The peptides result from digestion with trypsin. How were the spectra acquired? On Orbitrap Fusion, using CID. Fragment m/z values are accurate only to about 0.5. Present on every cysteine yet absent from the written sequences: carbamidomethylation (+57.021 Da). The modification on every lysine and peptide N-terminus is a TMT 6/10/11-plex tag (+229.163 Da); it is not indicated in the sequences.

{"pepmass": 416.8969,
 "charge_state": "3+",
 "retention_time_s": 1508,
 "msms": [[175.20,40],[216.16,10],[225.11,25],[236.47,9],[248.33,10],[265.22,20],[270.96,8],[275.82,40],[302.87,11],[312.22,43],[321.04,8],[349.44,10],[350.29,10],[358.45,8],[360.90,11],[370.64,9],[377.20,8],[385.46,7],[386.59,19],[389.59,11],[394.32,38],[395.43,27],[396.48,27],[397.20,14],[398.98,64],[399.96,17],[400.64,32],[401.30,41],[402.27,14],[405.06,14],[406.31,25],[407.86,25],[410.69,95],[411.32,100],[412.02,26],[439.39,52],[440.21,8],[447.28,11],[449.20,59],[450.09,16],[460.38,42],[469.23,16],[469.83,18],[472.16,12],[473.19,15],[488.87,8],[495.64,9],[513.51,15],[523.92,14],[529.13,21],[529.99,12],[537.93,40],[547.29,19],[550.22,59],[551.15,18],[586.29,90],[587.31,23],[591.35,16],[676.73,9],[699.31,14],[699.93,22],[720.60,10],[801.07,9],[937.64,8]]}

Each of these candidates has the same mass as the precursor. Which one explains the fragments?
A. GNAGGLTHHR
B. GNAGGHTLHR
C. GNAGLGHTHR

Best fit: A
Ion matches (b and y): 17 for A, 12 for B and 14 for C.

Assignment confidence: 99%
Identified fragments:
y1: 175.20
y3^2: 225.11
y4^2: 275.82
y2: 312.22
b6^2: 350.29
y6^2: 360.90
y7^2: 389.59
b7^2: 400.64
b2: 401.30
b2 iso1: 402.27
y3: 449.20
y3 iso1: 450.09
b8-H2O^2: 460.38
b8^2: 469.23
b3: 472.16
b9^2: 537.93
y4: 550.22
y4 iso1: 551.15
b5: 586.29
b5 iso1: 587.31
b6: 699.31
b8: 937.64